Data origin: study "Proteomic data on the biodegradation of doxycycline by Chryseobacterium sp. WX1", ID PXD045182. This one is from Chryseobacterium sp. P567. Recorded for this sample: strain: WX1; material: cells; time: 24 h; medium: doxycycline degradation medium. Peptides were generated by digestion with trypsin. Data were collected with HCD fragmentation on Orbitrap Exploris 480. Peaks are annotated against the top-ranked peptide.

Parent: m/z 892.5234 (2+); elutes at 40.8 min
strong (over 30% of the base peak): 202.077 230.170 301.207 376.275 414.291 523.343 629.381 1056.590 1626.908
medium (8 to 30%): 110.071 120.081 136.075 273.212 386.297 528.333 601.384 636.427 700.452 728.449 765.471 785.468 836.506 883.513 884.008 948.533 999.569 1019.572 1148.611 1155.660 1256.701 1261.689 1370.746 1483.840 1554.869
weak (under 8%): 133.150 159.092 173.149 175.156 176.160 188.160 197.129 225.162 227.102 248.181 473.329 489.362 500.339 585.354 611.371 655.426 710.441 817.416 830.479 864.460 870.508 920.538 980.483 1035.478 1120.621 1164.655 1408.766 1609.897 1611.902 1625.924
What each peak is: 376.275 is y1, 523.343 is y2, 636.427 is y3, 765.471 is y4, 836.506 is y5, 999.569 is y6, 1056.590 is y7, 1155.660 is y8, 1256.701 is y9, 1370.746 is y10, 1483.840 is y11, 301.207 is b1, 414.291 is b2, 528.333 is b3, 629.381 is b4, 728.449 is b5, 785.468 is b6, 948.533 is b7, 1019.572 is b8, 1148.611 is b9, 1261.689 is b10, 1408.766 is b11, 611.371 is b4-H2O, 710.441 is b5-H2O, 273.212 is a1, 386.297 is a2, 500.339 is a3, 601.384 is a4, 700.452 is a5, 920.538 is a7, 1120.621 is a9, 883.513 is prec-H2O(2+), 884.008 is prec-NH3(2+), 120.081 is imm. F, 136.075 is imm. Y, 230.170 is cleaved tag
Candidates:
- [TMT6plex]-ALNTVGYAELFK[TMT6plex] (0.99)
Calculated mass: 1783.0286 Da; Cleavages seen: 11 of 11; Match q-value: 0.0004; Observed mass: 1783.032 Da; Cleavage: one end was not made by the enzyme; Residues whose order the peaks leave open: none